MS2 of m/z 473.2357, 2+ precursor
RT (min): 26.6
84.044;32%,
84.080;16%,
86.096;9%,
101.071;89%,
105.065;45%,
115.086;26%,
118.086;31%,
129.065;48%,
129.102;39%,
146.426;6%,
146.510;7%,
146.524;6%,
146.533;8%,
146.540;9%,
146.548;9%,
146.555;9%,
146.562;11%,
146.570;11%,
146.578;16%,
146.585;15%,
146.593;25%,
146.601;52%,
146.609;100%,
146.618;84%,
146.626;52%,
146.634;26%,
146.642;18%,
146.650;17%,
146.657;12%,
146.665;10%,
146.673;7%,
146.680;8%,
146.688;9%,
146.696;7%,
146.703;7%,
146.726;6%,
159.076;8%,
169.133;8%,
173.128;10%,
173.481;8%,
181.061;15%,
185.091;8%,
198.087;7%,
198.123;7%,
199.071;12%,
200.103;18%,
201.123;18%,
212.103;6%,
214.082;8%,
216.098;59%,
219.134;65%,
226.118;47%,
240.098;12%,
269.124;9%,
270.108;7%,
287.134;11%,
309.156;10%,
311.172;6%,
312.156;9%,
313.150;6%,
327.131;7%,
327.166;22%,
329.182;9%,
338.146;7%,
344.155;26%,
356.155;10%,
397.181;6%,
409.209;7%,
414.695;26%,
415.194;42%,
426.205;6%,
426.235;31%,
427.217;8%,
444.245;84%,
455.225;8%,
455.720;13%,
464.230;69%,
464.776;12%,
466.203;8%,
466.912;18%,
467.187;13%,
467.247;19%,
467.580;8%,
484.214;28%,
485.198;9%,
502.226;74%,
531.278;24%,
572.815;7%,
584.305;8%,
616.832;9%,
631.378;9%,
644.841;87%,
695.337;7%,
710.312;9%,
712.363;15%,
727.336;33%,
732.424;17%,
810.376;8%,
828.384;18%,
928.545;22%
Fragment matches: y1 +V = 118.086 | y2 +T = 219.134 | y4 +PQ = 444.245 | y5 +S = 531.278 | b2 +SQ = 216.098 | b3 +Q = 344.155 | b4 +A = 415.194 | b5 +S = 502.226 | b7 +PQ = 727.336 | b8 +T = 828.384 | y2-H2O = 201.123 | y3-H2O = 329.182 | y4-H2O = 426.235 | y4-NH3 = 427.217 | y6-H2O = 584.305 | y7-H2O = 712.363 | b2-H2O = 198.087 | b2-NH3 = 199.071 | b3-NH3 = 327.131 | b4-H2O = 397.181 | b5-H2O = 484.214 | b5-NH3 = 485.198 | b7-NH3 = 710.312 | b8-H2O = 810.376 | prec-H2O^2+ = 464.230 | internal QAS-H2O = 269.124 | internal QAS = 287.134 | internal PQT-H2O = 309.156 | internal SPQ = 313.150 | internal PQT = 327.166 | Q-NH3 immonium = 84.044 | Q immonium = 101.071
Peptide: SQQASPQTV (prob. 99%)
PTMs: none; Monoisotopic mass: 944.4563 Da; Cleavages seen: 6 of 8; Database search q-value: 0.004; From protein: E1A-binding protein p400 (EP400, Q96L91); Location: 3067-3075; Observed mass: 944.457 Da; Stretches of unproven order: S1-Q2, P6-Q7

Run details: Organism of origin: Homo sapiens. Experimental condition: run type: fraction series; strain: SK-N-MC expressing HLA-A*02:01; material: cells; health: Ewing sarcoma; treatment: interferon gamma; dose: 100 IU/mL; time: 24 h; extract: HLA class I peptides (bb7.2 immunoprecipitation); fraction: 7. Was there a digestion step? No, the peptides were measured without protease treatment. Note that the data were acquired on Orbitrap Fusion with HCD fragmentation.